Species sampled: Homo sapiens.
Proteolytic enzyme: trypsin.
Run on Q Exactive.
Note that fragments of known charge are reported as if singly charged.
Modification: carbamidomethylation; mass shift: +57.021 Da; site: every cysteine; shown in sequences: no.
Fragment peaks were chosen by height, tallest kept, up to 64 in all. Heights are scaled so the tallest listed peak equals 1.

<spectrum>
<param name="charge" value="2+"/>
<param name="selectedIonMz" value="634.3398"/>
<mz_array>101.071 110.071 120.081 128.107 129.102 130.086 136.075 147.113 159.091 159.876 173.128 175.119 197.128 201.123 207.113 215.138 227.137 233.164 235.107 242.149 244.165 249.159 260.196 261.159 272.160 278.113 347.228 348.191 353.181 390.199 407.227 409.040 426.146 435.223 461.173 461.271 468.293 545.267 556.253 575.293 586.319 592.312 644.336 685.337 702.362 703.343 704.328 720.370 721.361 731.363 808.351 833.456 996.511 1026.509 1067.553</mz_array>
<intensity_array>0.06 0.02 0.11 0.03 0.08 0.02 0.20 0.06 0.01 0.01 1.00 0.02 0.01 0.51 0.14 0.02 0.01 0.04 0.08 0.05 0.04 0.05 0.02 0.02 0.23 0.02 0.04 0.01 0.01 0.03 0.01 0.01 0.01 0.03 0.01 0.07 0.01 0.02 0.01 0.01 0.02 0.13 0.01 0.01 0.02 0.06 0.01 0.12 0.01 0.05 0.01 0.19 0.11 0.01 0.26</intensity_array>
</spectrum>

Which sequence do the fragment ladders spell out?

The neutral mass calculated from the precursor m/z 634.3398 and charge 2+ is 1266.665 Da.

y series (read from the C-terminus; start 19.018, water plus a proton):
y1 147.113: +128.095 = K
y2 260.196: +113.083 = L/I
y3 347.228: +87.032 = S
y4 461.271: +114.043 = N
y5 592.312: +131.041 = M
y6 720.370: +128.058 = Q
y7 833.456: +113.086 = L/I
y8 996.511: +163.055 = Y
y9 1067.553: +71.042 = A
Final y -> MH+: 200.12 = a gap that fits L/I + S, or T + V (order open)

From a start of one proton (1.007), the b ions read from the N-terminal end:
b2 201.123: +200.116 = a gap that fits L/I + S, or T + V (order open)
b3 272.160: +71.037 = A
b4 435.223: +163.063 = Y

Combined: [gap 200.116]AYLQMNSLK. These steps give only the mass of each gap. Each L may be isoleucine.

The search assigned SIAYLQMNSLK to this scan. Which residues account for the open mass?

SI accounts for the 200.116 gap (calc. 200.116).
Its calculated mass is 1266.664 Da, and the precursor gives 1266.665.

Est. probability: 99%
Ion assignments:
101.071: imm Q
129.102: y1-H2O
130.086: y1-NH3
136.075: imm Y
147.113: y1
173.128: a2
201.123: b2
207.113: internal-AY-CO
235.107: internal-AY
242.149: internal-LQ
244.165: a3
260.196: y2
272.160: b3
347.228: y3
348.191: internal-IAY
407.227: a4
435.223: b4
461.271: y4
592.312: y5
702.362: y6-H2O
703.343: y6-NH3
720.370: y6
833.456: y7
996.511: y8
1067.553: y9